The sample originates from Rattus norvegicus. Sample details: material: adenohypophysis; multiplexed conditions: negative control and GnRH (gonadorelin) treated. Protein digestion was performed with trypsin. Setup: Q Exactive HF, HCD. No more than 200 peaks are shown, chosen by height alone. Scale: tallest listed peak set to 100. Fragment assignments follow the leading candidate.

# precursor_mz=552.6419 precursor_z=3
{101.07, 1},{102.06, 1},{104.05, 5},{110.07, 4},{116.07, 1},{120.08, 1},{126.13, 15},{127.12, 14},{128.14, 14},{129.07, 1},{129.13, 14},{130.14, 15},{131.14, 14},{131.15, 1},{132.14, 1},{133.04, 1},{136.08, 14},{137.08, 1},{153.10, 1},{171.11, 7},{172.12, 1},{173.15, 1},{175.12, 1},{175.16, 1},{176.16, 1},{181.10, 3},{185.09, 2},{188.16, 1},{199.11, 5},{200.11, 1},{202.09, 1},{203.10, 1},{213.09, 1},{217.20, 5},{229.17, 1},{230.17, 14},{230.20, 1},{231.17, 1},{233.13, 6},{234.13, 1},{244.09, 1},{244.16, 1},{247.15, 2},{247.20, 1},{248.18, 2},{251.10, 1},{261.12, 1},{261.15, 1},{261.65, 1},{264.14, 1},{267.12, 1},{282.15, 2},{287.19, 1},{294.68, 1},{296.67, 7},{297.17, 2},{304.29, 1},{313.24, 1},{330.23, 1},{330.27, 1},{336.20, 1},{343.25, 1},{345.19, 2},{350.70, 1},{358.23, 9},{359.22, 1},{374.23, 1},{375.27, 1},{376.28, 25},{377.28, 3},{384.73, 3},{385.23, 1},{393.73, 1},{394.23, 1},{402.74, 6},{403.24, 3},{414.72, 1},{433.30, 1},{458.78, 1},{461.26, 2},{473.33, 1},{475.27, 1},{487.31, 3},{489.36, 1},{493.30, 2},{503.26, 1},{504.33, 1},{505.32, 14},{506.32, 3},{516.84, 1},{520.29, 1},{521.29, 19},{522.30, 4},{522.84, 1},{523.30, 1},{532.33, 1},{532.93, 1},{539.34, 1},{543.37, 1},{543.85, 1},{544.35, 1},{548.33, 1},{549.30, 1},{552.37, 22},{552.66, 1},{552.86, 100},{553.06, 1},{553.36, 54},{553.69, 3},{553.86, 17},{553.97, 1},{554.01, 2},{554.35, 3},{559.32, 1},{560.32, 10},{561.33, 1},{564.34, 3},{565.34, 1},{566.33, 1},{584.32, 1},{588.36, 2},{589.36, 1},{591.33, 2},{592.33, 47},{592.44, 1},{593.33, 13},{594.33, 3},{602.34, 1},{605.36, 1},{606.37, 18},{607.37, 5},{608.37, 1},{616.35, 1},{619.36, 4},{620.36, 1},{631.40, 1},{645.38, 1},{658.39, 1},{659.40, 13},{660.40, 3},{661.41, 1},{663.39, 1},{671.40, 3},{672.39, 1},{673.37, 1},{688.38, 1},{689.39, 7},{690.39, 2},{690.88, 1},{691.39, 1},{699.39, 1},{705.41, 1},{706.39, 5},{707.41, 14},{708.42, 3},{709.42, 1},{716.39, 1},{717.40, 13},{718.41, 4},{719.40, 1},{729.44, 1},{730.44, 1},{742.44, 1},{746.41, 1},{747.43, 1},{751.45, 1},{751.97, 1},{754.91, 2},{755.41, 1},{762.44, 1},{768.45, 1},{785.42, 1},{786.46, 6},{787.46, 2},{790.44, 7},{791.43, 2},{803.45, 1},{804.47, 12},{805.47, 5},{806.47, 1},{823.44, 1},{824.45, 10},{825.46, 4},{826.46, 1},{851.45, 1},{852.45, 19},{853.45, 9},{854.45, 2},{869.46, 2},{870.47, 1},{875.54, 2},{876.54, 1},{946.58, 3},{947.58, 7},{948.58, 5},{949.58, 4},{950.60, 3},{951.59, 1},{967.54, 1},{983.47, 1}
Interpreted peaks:
- y_1 +K(tmt), 376.28
- y_2 +E, 505.32
- y_3 +T, 606.37
- y_4 +T, 707.41
- y_5 +P, 804.47
- y_5²⁺, 402.74
- y_6 +Y, 967.54
- b_1 +(tmt)-Q, 358.23
- b_2 +Y, 521.29
- b_3 +A, 592.33
- b_4 +P, 689.39
- b_5 +Y, 852.45
- y_2-H2O, 487.31
- y_2-H2O²⁺, 244.16
- y_3-H2O, 588.36
- y_3-H2O²⁺, 294.68
- y_5-H2O, 786.46
- y_5-H2O²⁺, 393.73
- a_1, 330.23
- a_2, 493.30
- a_3, 564.34
- a_5, 824.45
- int PT-CO, 171.11
- int PT-H2O, 181.10
- int TT-H2O, 185.09
- int PT, 199.11
- int TT, 203.10
- int PY-CO, 233.13
- int PY, 261.12
- Q immonium, 101.07
- E immonium, 102.06
- Y immonium, 136.08
- cleaved tag, 230.17
- reporter ion, 126.13
- reporter ion, 127.12
- reporter ion, 128.14
- reporter ion, 129.13
- reporter ion, 130.14
- reporter ion, 131.14
- reporter ion, 131.15
- reporter ion M+1, 132.14
- Y immonium M+1, 137.08
- int PT-CO M+1, 172.12
- int PT M+1, 200.11
- cleaved tag M+1, 231.17
- int PY-CO M+1, 234.13
- y_1 M+1, 377.28
- y_5-H2O²⁺ M+1, 394.23
- y_5²⁺ M+1, 403.24
- y_2 M+1, 506.32
- b_2 M+1, 522.30
- b_2 M+2, 523.30
- a_3 M+1, 565.34
- y_3-H2O M+1, 589.36
- b_3 M+1, 593.33
- b_3 M+2, 594.33
- y_3 M+1, 607.37
- y_3 M+2, 608.37
- b_4 M+1, 690.39
- b_4 M+2, 691.39
- y_4 M+1, 708.42
- y_4 M+2, 709.42
- y_5-H2O M+1, 787.46
- y_5 M+1, 805.47
- y_5 M+2, 806.47
- a_5 M+1, 825.46
- a_5 M+2, 826.46
- b_5 M+1, 853.45
- b_5 M+2, 854.45
Possible peptides:
#1 (tmt)-QYAPYPTTEK(tmt) (high)
Calculated mass: 1654.8972 Da; Backbone bonds with an ion: 9 of 9; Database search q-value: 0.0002; Species: Rattus norvegicus
Probably mixed in: (tmt)-GSSVVMYSNEK(tmt), 3+, precursor 553.63. Ions: b_3 461.26, b_4 560.32, y_3 619.36, b_5 659.40, y_4 706.39, b_6 790.44, y_5 869.46